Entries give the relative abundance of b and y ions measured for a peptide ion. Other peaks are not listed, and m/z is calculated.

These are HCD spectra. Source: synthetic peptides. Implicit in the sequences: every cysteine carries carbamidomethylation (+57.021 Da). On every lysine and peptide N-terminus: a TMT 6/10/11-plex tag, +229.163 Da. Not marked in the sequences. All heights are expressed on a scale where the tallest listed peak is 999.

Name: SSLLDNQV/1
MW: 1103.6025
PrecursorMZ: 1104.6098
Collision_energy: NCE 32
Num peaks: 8
317.202 170 b1
360.188 10 y3
404.234 340 b2
517.318 579 b3
630.402 370 b4
745.429 999 b5
859.472 300 b6
987.531 250 b7

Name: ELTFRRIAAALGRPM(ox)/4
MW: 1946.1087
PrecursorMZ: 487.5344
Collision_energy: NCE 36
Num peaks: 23
166.053 71 y1
263.106 214 y2
344.877 143 b6 3+
359.213 178 b1
382.571 36 b7 3+
406.250 36 b8 3+
429.929 71 b9 3+
453.608 71 b10 3+
472.297 999 b2
476.229 464 y4
491.303 107 b11 3+
510.310 178 b12 3+
530.308 71 y14 3+
562.344 36 b13 3+
573.345 71 b3
589.313 178 y5
594.695 36 b14 3+
644.390 36 b9 2+
660.350 71 y6
679.909 36 b10 2+
731.387 36 y7
738.417 36 y13 2+
764.962 71 b12 2+

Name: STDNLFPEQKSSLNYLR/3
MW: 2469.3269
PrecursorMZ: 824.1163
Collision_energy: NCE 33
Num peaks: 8
175.119 666 y1
533.277 999 b3
647.320 333 b4
669.391 666 y9 2+
760.404 666 b5
782.438 999 y11 2+
907.472 666 b6
969.536 333 y14 2+

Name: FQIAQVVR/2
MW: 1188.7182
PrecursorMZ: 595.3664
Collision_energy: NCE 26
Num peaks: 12
175.119 999 y1
274.187 60 y2
377.239 400 b1
505.297 280 b2
572.352 210 y5
618.381 310 b3
685.436 250 y6
689.418 230 b4
813.494 539 y7
817.477 589 b5
916.545 599 b6
1015.614 749 b7

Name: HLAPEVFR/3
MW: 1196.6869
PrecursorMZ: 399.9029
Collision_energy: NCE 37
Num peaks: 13
175.119 160 y1
184.118 90 b1 2+
240.660 40 b2 2+
276.179 10 b3 2+
322.187 60 y2
324.179 70 y5 2+
367.229 999 b1
421.256 200 y3
480.313 220 b2
550.298 250 y4
551.350 40 b3
647.351 300 y5
718.388 20 y6

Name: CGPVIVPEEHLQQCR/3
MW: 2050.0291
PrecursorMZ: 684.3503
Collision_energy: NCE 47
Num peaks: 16
175.119 140 y1
335.150 60 y2
390.201 350 b1
421.208 30 y6 2+
447.222 909 b2
463.208 80 y3
544.275 170 b3
591.267 160 y4
643.344 999 b4
704.351 160 y5
756.428 250 b5
841.410 80 y6
855.496 50 b6
970.452 40 y7
1099.495 20 y8
1196.548 60 y9

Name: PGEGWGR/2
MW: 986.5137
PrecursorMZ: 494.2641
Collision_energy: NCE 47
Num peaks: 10
175.119 999 y1
232.140 180 y2
384.244 220 b2
418.220 60 y3
475.241 509 y4
513.287 500 b3
570.308 490 b4
604.284 60 y5
661.305 140 y6
756.388 40 b5

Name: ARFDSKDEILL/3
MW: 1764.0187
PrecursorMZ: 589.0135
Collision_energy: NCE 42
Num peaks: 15
132.102 176 y1
229.158 206 b2 2+
245.186 235 y2
301.207 59 b1
360.206 999 b4 2+
403.722 29 b5 2+
457.308 59 b2
582.351 29 b6 2+
604.377 29 b3
639.864 764 b7 2+
704.385 705 b8 2+
719.404 147 b4
760.927 118 b9 2+
806.436 59 b5
1046.630 29 y7

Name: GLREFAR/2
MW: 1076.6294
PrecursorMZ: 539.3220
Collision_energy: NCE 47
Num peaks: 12
175.119 999 y1
246.156 90 y2
287.192 210 b1
343.213 60 b4 2+
393.224 210 y3
400.276 230 b2
452.266 30 b6 2+
522.267 120 y4
556.377 60 b3
678.368 40 y5
685.419 30 b4
832.488 40 b5